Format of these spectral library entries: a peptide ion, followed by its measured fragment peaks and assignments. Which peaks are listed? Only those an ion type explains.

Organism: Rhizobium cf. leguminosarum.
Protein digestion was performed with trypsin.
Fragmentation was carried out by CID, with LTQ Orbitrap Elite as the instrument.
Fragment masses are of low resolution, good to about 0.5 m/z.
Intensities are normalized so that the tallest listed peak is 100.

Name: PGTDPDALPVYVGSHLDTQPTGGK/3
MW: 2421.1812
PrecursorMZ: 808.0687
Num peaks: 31
371.01 22 b4
372.00 5 b4 isotope
459.18 7 y5
460.11 2 y5 isotope
527.24 4 y10 2+
583.18 3 b6
648.79 4 y13 2+
688.26 7 y7
730.31 3 y14 2+
767.34 3 b8
828.85 16 y16 2+
867.88 3 b17 2+
884.94 4 y17 2+
916.46 5 y9
917.37 4 y9 isotope
920.92 13 y18 2+
963.42 3 b10
964.43 2 b10 isotope
982.46 3 b19 2+
1026.97 100 y20 2+
1053.52 3 y10
1122.45 9 y11-H2O
1126.46 2 b11
1134.61 3 y22 2+
1140.55 2 y11
1163.05 4 y23 2+
1197.52 7 y12
1198.53 6 y12 isotope
1459.74 2 y14
1655.84 4 y16
1656.83 3 y16 isotope
Reliability: near certain, 99%

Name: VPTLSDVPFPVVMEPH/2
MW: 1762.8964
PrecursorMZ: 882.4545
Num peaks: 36
252.92 2 y2
496.08 3 y4-NH3
498.11 3 b5
513.02 4 y4
595.20 6 b6-H2O
596.12 2 b6-H2O isotope
612.19 6 y5
613.17 17 b6
614.25 3 b6 isotope
684.34 9 a7
694.21 11 b7-H2O or y6-NH3
711.31 2 y6
712.34 26 b7
713.23 6 b7 isotope
808.35 13 y7
809.39 3 b8
832.85 4 y15 2+
938.47 2 b9-H2O
955.37 5 y8
956.47 5 b9
957.43 2 b9 isotope
1052.40 100 y9
1151.53 15 y10
1251.57 6 b12
1266.62 9 y11
1267.49 3 y11 isotope
1353.55 14 y12
1354.54 6 y12 isotope
1382.64 4 b13
1466.61 2 y13
1467.64 2 y13 isotope
1493.72 2 b14-H2O
1511.70 11 b14
1512.73 9 b14 isotope
1567.73 3 y14
1568.82 2 y14 isotope
Reliability: near certain, 99%

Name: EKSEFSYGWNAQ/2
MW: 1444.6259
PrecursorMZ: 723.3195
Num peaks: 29
332.00 27 y3
446.16 22 a4
474.18 14 b4
518.19 14 y4
575.20 51 y5
576.18 24 y5 isotope
603.17 57 b5-H2O
604.13 11 b5-H2O isotope
621.31 33 b5
622.17 10 b5 isotope
708.34 22 b6
714.20 40 precursor-H2O 2+
738.27 50 y6
825.35 100 y7
826.34 21 y7 isotope
853.35 83 b7-H2O
871.36 62 b7
872.35 17 b7 isotope
928.43 14 b8
972.38 29 y8
973.30 12 y8 isotope
1114.46 33 b9
1115.54 13 b9 isotope
1188.47 25 y10
1211.53 13 b10-NH3
1228.54 38 b10
1281.57 31 b11-H2O
1299.55 68 b11
1300.54 36 b11 isotope
Reliability: near certain, 99%